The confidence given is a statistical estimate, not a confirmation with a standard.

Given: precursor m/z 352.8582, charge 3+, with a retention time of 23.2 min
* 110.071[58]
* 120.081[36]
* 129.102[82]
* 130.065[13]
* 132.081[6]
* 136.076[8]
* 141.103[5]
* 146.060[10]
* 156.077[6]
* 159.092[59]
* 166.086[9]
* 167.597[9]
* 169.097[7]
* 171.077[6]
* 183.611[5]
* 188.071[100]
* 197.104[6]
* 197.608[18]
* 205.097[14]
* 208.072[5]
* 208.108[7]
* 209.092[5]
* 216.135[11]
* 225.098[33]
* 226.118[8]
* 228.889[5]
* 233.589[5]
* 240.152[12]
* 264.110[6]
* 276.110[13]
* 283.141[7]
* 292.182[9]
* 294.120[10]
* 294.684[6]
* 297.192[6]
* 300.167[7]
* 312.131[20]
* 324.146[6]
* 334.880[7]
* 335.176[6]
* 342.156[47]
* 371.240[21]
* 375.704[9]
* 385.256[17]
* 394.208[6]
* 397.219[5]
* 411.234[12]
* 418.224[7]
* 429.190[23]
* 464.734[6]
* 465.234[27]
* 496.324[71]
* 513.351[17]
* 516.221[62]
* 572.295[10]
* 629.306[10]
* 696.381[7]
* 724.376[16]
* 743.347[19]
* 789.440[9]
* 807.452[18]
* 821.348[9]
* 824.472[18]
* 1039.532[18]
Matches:
* KGKNISSHW, probability 0.99
Modified residues: none; Formula: C47H73N15O13; Calculated mass: 1055.5512 Da; Error: +1.5 ppm; Share of listed intensity explained: 33%; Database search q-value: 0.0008; Residues the ladder does not order: G2-K3
Peak assignments: 110.071: H immonium, 159.092: W immonium, 169.097: b2-NH3, 205.097: y1, 294.120: int. SSH-H2O, 297.192: b3-NH3, 300.167: int. GKN, 312.131: int. SSH, 324.146: y2-H2O, 342.156: y2, 411.234: b4-NH3, 418.224: b8-NH3^2+, 429.190: y3, 464.734: y8^2+, 516.221: y4, 629.306: y5, 743.347: y6

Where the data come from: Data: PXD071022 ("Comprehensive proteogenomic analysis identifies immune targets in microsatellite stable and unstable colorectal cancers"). The material is from Homo sapiens. The experiment did not involve protease digestion of the sample. The experiment used Orbitrap Ascend as its mass spectrometer.